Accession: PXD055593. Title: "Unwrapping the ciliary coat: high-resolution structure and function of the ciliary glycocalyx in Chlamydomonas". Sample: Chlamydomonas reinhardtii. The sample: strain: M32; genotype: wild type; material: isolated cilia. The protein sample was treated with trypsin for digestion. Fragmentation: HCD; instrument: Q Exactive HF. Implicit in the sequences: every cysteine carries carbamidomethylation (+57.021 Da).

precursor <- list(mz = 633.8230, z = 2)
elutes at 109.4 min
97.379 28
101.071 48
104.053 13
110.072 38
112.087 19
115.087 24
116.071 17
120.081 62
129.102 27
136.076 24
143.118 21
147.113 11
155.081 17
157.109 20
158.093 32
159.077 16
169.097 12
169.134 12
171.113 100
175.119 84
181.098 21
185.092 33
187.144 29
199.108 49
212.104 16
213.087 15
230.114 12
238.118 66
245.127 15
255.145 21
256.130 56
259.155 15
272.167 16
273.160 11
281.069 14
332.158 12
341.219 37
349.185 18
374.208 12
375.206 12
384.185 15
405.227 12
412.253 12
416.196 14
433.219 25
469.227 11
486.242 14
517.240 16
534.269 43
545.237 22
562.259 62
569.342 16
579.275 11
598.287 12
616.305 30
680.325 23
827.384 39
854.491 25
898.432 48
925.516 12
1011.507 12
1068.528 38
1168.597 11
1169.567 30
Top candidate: PTGLAFTTESSR
Posterior probability: 99%
Runners-up: -
Modified residues: none
Molecular formula: C54H87N15O20
Error: +4.9 ppm
Intensity explained: 47%
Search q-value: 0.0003
From protein: Uncharacterized protein (CHLRE_01g043800v5, A0A2K3E7K8)
Species: Chlamydomonas reinhardtii
Precursor neutral mass: 1265.631 Da
Specificity: one end was not made by the enzyme
Residues the ladder does not order: T8-E9
Peak annotations: 112.09 immonium R-NH3 | 120.08 immonium F | 157.11 y1-H2O | 158.09 y1-NH3 | 159.08 internal TG | 171.11 a2 | 175.12 y1 | 181.10 b2-H2O | 199.11 b2 | 238.12 b3-H2O | 245.13 y2-NH3 | 256.13 b3 | 332.16 y3-NH3 | 349.19 y3 | 579.28 y5 | 680.33 y6 | 827.38 y7 | 898.43 y8 | 1011.51 y9 | 1068.53 y10 | 1169.57 y11